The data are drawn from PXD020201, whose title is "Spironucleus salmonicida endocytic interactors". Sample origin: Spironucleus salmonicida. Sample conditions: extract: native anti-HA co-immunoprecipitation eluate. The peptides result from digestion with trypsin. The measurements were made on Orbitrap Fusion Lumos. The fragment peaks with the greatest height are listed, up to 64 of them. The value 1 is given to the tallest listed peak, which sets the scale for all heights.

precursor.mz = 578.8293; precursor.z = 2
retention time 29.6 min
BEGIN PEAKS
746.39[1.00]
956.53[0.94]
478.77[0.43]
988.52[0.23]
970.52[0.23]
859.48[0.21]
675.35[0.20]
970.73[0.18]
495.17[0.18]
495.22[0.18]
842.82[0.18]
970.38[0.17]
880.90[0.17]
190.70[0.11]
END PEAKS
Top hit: SIPIAQMLQR
How sure: 90%
Other contenders: none
Calculated mass: 1155.6434 Da
Explained intensity: 63%
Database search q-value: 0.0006
From protein: Uncharacterized protein (SS50377_14368, V6LYB5)
Protein's organism: Spironucleus salmonicida
Observed mass: 1155.644 Da
Stretches of unproven order: S1-I2, Q6-R10
Ion assignments: {"675.35": "y5", "746.39": "y6", "859.48": "y7", "956.53": "y8", "478.77": "y8^2+"}